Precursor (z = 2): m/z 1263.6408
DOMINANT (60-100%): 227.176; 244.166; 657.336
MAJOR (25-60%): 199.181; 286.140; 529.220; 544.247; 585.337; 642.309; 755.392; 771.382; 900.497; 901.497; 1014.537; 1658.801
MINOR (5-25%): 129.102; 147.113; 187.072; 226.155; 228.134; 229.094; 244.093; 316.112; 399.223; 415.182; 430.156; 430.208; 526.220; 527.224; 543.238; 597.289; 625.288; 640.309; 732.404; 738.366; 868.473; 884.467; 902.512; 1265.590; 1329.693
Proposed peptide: IIVGEENIAEEDSINPAFNNIPK [good, 90%]
Modified residues: none
Explained intensity: 78%
Bonds covered: 10 of 22
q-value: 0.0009
Source protein: Rab11 family-interacting protein 2 (LOC118274232, A0A2H1WBY4)
Location: 384-406
Taxon: Spodoptera frugiperda
Measured neutral mass: 2525.267 Da
Order taken from the database: V3-N7, A9-E11, D12-I14, P16-A17, N19-I21
Fragment assignments: y1-H2O (129.102), y1 (147.113), int GE (187.072), a2 (199.181), y2-H2O (226.155), b2 (227.176), int NI (228.134), int NN (229.094), int EN (244.093), y2 (244.166), int VGE (286.140), int GEE (316.112), int IVGE (399.223), int VGEE (415.182), int GEEN (430.156), int NPAF (430.208), int PAFNN (544.247), y5 (585.337), int PAFNNI (657.336), y6 (732.404), b7-NH3 (738.366), b7 (755.392), b8 (868.473), y8 (900.497), y8 M+1 (901.497), y9 (1014.537), y12 (1329.693), y15 (1658.801)

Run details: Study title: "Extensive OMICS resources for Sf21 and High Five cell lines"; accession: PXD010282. Species listed for the study: Spodoptera frugiperda and Trichoplusia ni. Experimental condition: strain: Sf21; material: cells; extract: tryptic peptides, high pH reversed-phase prefractionated; method: MaxQuant Andromeda peak list, HCD FTMS. Digestion: trypsin. Note that fragments of known charge are reported as if singly charged.